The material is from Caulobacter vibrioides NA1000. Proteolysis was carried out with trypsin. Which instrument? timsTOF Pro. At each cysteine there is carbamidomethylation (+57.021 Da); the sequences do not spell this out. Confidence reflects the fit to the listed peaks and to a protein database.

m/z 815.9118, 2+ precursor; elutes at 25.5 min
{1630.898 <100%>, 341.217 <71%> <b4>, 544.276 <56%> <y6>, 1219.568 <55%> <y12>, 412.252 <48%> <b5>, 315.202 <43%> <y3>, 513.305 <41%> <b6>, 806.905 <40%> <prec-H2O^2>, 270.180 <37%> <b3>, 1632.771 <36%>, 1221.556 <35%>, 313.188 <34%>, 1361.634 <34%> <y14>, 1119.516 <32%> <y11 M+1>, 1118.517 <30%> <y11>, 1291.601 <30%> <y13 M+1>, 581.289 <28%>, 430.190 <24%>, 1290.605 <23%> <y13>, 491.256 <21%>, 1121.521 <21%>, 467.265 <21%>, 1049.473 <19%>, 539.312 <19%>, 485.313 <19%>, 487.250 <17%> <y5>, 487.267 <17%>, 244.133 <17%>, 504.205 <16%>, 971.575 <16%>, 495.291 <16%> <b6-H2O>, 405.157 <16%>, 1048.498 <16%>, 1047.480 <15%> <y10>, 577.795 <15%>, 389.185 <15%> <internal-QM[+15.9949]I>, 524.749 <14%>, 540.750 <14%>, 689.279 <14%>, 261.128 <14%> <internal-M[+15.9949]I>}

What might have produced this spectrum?
AVVAATADQM[+15.9949]IGGDPAK (99%)